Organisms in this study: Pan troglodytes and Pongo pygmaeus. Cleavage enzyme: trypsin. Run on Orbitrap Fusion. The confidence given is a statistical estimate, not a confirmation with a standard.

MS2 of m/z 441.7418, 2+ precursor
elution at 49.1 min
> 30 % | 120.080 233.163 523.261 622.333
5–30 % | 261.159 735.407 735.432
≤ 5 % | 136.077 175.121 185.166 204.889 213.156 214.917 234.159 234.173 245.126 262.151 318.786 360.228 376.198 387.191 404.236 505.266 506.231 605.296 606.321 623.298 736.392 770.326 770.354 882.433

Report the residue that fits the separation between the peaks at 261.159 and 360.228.
The residue mass of valine (V) is 99.068, which matches the gap of 99.069.

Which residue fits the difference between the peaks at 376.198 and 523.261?
A difference of 147.063 is observed; it matches phenylalanine (F), residue mass 147.068.

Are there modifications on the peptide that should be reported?
No modification to report.

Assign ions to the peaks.
- y1, 175.121
- y2, 262.151
- y3, 376.198
- y4, 523.261
- y5, 622.333
- y6, 735.407
- b2, 261.159
- b3, 360.228
- y2-NH3, 245.126
- y4-NH3, 506.231
- y5-NH3, 605.296
- a2, 233.163
- immonium F, 120.080

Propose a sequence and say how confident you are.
{"FLVFNSR": 0.99}